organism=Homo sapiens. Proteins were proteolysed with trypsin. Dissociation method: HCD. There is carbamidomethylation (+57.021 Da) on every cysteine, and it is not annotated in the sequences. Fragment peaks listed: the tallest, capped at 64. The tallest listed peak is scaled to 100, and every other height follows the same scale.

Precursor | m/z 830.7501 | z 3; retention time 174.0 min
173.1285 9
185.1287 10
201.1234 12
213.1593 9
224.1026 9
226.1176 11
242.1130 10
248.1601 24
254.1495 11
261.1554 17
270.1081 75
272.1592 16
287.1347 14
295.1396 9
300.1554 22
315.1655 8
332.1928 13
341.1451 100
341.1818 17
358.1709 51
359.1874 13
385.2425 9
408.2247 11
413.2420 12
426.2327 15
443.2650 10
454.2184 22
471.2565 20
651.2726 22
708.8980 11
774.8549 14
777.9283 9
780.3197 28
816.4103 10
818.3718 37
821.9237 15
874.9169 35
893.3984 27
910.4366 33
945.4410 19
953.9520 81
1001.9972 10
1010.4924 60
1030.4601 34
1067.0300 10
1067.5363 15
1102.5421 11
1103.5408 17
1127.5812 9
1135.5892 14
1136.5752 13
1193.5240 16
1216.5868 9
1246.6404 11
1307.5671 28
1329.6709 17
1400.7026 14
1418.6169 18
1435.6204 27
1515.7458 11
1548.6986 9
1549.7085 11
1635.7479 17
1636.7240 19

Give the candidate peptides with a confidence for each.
{"(carb)-KDALLSALSIQNYHLECNETK": "fairly high"}

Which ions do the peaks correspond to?
int. LS-CO (173.1285), int. AL (185.1287), int. LS (201.1234), y2 (248.1601), int. LSA-H2O (254.1495), b2-NH3 (270.1081), int. LSA (272.1592), b2 (287.1347), int. DAL (300.1554), b3-NH3 (341.1451), b3 (358.1709), y3-H2O (359.1874), int. ALLS (385.2425), int. DALL (413.2420), b4 (471.2565), y5 (651.2726), y12(2+) (774.8549), y6 (780.3197), y13(2+) (818.3718), y14(2+) (874.9169), y7 (893.3984), y15(2+) (910.4366), y16-NH3(2+) (945.4410), y16(2+) (953.9520), y17(2+) (1010.4924), y8 (1030.4601), y18(2+) (1067.0300), y18(2+) 13C (1067.5363), y19(2+) (1102.5421), y9 (1193.5240), y10 (1307.5671), y11-NH3 (1418.6169), y11 (1435.6204), y12 (1548.6986), y12 13C (1549.7085), y13 (1635.7479)

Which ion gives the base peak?
The peak at m/z 341.1451 is assigned to b3-NH3, which represents the first 3 residues (KDA), charge 1+ after loss of ammonia.

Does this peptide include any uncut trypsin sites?
The missed-cleavage count is 1, with no cut after K1.

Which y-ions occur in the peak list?
y2, y5, y6, y7, y8, y9, y10, y11, y12, y13, y14, y15, y16, y17, y18 and y19.